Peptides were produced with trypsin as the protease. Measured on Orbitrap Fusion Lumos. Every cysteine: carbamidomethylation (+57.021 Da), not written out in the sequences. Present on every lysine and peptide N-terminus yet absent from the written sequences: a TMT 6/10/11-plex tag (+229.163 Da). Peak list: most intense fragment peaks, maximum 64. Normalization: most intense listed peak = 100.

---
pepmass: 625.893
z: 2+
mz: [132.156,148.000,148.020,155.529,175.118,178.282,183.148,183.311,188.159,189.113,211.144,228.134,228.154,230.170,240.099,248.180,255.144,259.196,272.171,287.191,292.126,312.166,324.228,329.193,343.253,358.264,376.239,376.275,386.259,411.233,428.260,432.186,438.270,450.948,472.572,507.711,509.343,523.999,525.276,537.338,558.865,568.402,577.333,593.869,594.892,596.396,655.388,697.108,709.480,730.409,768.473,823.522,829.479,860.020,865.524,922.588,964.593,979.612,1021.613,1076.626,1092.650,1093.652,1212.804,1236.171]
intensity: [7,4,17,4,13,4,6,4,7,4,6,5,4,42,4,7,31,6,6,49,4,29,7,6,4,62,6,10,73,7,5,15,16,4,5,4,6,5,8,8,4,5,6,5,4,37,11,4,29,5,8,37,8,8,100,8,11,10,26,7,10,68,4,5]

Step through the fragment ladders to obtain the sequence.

The precursor, m/z 625.893 with charge state 2+, has neutral mass 1249.771 Da.

Starting from water plus a proton (19.018), the y series reads from the C-terminus:
y1 175.118: +156.100 = R
y2 272.171: +97.053 = P
y3 329.193: +57.022 = G
y4 428.260: +99.067 = V
y6 655.388: +227.128 = a gap that could be A + R, or L/I + N, or Q + V
y7 768.473: +113.085 = L/I
y8 865.524: +97.051 = P
y9 964.593: +99.069 = V
Last y -> MH+ (whole peptide): 286.19 = G with the terminal +229.16

Here is the b series, read from the N-terminus and starting from a proton (1.007):
b1 287.191: +286.184 = G with the terminal +229.16
b2 386.259: +99.068 = V
b4 596.396: +210.137 = a gap that could be L/I + P
b5 709.480: +113.084 = L/I
b6 823.522: +114.042 = N
b7 922.588: +99.066 = V
b8 979.612: +57.024 = G
Subtract the last b ion from the whole peptide (MH+, less water): 253.16 = a gap that could be P + R

The peptide in the match is GVPLLNVGPR, at 1249.771 Da by calculation. The masses do not tell L from I, so that choice is not read from the ladders.

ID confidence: confident, 99%
Matched peaks:
y(1) +R 175.118
y(2) +P 272.171
y(3) +G 329.193
y(4) +V 428.260
y(6) +LN 655.388
y(7) +L 768.473
y(8) +P 865.524
y(9) +V 964.593
b(1) +G 287.191
b(2) +V 386.259
b(4) +PL 596.396
b(5) +L 709.480
b(6) +N 823.522
b(7) +V 922.588
b(8) +G 979.612
y(2)-NH3 255.144
y(3)-NH3 312.166
y(4)-NH3 411.233
y(5)-NH3 525.276
a(1) 259.196
a(2) 358.264
a(4) 568.402
PL-CO internal 183.148
PL internal 211.144
LN internal 228.134
PLL internal 324.228
PLLN internal 438.270
PLLNV internal 537.338
cleaved tag 230.170